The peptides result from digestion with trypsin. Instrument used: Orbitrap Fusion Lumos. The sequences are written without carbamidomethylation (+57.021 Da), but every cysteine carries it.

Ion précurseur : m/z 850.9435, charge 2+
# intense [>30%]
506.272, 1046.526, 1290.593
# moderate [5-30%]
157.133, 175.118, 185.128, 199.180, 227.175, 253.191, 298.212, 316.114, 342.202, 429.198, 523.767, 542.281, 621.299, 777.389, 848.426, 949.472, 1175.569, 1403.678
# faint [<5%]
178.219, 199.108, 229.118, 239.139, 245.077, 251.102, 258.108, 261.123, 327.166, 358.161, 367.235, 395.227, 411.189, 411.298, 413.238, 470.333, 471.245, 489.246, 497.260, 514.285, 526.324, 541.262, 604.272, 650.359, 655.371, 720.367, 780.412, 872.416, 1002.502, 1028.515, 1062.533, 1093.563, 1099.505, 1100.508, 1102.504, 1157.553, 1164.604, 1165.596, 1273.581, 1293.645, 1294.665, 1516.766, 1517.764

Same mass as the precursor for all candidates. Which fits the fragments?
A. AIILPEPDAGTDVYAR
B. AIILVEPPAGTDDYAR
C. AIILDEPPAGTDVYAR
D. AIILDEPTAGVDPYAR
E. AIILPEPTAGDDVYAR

D, AIILDEPTAGVDPYAR.

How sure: 0.99
Explained peaks:
m/z 175.118: y1
m/z 506.272: y4
m/z 621.299: y5
m/z 720.367: y6
m/z 777.389: y7
m/z 848.426: y8
m/z 949.472: y9
m/z 1046.526: y10
m/z 523.767: y10++
m/z 1175.569: y11
m/z 1290.593: y12
m/z 1403.678: y13
m/z 1516.766: y14
m/z 185.128: b2
m/z 298.212: b3
m/z 411.298: b4
m/z 526.324: b5
m/z 655.371: b6
m/z 489.246: y4-NH3
m/z 604.272: y5-NH3
m/z 1028.515: y10-H2O
m/z 1157.553: y11-H2O
m/z 1273.581: y12-NH3
m/z 157.133: a2
m/z 199.108: internal PT
m/z 199.180: internal II-CO
m/z 227.175: internal II
m/z 229.118: internal LD
m/z 245.077: internal DE
m/z 261.123: internal PY
m/z 327.166: internal PTAG
m/z 342.202: internal ILD
m/z 358.161: internal LDE
m/z 471.245: internal ILDE
m/z 541.262: internal PTAGVD
m/z 1517.764: y14 13C